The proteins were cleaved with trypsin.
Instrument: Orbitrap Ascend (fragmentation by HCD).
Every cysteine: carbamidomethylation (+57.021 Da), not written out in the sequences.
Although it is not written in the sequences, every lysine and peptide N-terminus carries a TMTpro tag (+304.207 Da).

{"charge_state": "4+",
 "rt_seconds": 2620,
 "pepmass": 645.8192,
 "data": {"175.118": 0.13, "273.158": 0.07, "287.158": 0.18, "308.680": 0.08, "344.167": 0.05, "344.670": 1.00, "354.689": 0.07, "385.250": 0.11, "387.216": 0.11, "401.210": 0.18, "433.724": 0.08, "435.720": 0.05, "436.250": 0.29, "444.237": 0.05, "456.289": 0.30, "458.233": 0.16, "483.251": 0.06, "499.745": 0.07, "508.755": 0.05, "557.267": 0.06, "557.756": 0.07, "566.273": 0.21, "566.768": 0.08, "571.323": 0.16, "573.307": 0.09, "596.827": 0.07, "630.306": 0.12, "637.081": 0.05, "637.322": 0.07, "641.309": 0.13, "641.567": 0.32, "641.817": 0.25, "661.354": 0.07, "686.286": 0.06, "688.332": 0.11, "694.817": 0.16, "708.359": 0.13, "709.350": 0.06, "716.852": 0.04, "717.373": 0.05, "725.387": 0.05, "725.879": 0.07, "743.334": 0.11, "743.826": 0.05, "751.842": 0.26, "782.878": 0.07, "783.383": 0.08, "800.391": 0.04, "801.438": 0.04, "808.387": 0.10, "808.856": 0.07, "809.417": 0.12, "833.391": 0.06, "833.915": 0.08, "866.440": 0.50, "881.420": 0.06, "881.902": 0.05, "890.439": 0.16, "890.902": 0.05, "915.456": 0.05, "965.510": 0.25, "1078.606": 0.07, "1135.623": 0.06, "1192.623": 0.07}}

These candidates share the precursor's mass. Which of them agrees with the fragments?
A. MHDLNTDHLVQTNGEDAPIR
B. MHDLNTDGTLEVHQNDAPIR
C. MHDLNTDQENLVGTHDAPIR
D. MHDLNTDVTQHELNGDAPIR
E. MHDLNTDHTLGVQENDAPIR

Selected: C, MHDLNTDQENLVGTHDAPIR. b and y ions matched in the spectrum: 18 for A, 18 for B, 30 for C, 18 for D and 18 for E.

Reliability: 99%
Matched peaks: 344.670 b3 2+; 866.440 y8; 641.567 prec-NH3 4+; 456.289 y4; 436.250 b1; 751.842 b10 2+; 965.510 y9; 641.817 prec-NH3 4+ isotope; 566.273 b7 2+; 401.210 b4 2+; 287.158 b2 2+; 890.439 y16 2+; 458.233 b5 2+; 694.817 b9 2+; 571.323 y5; 175.118 y1; 708.359 y6; 641.309 prec-H2O 4+; 630.306 b8 2+; 809.417 y7; 385.250 y3; 688.332 b3; 743.334 b10-NH3 2+; 808.387 b11 2+; 573.307 b2; 433.724 y8 2+; 783.383 y14 2+ isotope; 557.756 b7-NH3 2+; 1078.606 y10; 354.689 y6 2+; 596.827 y11 2+; 499.745 b6-H2O 2+; 1192.623 y11; 661.354 y12 2+; 782.878 y14 2+; 833.391 y15 2+; 483.251 y9 2+; 557.267 b7-H2O 2+; 881.420 y16-H2O 2+; 508.755 b6 2+; 725.387 y13 2+; 915.456 b5; 881.902 y16-NH3 2+; 716.852 y13-NH3 2+